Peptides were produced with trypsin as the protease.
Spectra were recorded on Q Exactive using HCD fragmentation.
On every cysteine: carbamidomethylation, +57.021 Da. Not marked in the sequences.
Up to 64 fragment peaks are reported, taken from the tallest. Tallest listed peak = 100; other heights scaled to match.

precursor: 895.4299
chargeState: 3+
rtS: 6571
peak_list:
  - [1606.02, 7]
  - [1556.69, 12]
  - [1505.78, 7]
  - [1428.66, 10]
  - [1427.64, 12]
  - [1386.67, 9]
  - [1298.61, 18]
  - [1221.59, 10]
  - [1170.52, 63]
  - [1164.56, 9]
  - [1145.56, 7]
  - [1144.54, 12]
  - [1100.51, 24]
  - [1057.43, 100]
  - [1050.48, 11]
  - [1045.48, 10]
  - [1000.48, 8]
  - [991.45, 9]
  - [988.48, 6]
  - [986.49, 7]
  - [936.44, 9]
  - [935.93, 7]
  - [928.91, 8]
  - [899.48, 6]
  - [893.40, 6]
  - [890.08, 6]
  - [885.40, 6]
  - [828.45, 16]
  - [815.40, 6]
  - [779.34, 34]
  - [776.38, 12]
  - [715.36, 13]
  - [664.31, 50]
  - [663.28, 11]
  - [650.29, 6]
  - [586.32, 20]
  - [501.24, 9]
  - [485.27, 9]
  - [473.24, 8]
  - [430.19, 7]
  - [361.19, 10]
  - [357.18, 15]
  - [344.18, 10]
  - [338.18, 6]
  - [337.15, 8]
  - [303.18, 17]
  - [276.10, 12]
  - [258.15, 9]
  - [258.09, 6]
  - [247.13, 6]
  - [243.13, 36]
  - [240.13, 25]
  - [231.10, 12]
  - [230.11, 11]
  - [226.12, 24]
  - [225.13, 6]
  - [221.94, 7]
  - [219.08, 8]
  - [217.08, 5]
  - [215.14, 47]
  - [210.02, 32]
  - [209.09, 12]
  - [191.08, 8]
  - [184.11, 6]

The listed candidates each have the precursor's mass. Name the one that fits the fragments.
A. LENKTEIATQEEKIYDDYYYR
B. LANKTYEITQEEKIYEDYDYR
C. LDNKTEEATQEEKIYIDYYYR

Final answer: A, LENKTEIATQEEKIYDDYYYR.

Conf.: high
Marked peaks:
215.14: a2
230.11: int. TQ
231.10: int. TE
240.13: int. EK-H2O
243.13: b2
258.15: int. EK
338.18: y2
344.18: int. TEI
357.18: b3
430.19: int. ATQE
473.24: int. ENKT
485.27: b4
501.24: y3
586.32: b5
664.31: y4
715.36: b6
779.34: y5
828.45: b7
893.40: y13++
899.48: b8
928.91: y14++
1057.43: y7
1100.51: y17++
1164.56: y18++
1170.52: y8
1221.59: y19++
1298.61: y9
1386.67: b12
1427.64: y10
1556.69: y11